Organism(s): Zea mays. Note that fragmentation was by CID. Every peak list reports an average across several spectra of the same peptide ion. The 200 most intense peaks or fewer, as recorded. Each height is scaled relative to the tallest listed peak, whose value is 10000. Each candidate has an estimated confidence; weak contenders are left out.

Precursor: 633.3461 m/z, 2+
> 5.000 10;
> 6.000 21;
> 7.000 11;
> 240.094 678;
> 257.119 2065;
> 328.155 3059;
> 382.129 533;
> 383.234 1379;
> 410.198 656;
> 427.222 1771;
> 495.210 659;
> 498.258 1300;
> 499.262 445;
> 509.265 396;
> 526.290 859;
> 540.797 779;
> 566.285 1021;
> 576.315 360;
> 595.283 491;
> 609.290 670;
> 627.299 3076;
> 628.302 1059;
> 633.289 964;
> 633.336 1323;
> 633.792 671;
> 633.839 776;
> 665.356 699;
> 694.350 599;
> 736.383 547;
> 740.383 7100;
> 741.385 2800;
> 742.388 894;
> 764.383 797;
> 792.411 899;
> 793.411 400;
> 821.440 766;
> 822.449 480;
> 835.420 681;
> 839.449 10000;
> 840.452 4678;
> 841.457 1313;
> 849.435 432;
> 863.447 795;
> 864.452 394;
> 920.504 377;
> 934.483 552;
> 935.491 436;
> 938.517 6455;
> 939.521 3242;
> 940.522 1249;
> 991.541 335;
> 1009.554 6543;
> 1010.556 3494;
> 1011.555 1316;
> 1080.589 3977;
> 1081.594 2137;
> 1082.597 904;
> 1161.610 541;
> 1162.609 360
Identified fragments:
mz,ion
839.449,y7
740.383,y6
1009.554,y9
938.517,y8
840.452,y7 13C
1080.589,y10
1010.556,y9 13C
939.521,y8 13C
627.299,y5
328.155,b4
741.385,y6 13C
1081.594,y10 13C
257.119,b3
427.222,b5
383.234,y3
633.336,precursor^2
1011.555,y9 13C2
841.457,y7 13C2
498.258,y4
940.522,y8 13C2
628.302,y5 13C
1082.597,y10 13C2
742.388,y6 13C2
526.290,b6
540.797,y10^2
633.839,precursor^2 13C
821.440,y7-H2O
240.094,b3-NH3
609.290,y5-H2O
495.210,internal LEDH
410.198,b5-NH3
382.129,internal EDH
822.449,y7-H2O 13C
499.262,y4 13C
509.265,b6-NH3
920.504,y8-H2O
576.315,y11^2
991.541,y9-H2O
First choice: NAAAVVLEDHVK
Confidence: 0.99
Calculated monoisotopic mass: 1264.6776 Da
Bond coverage: 9 of 11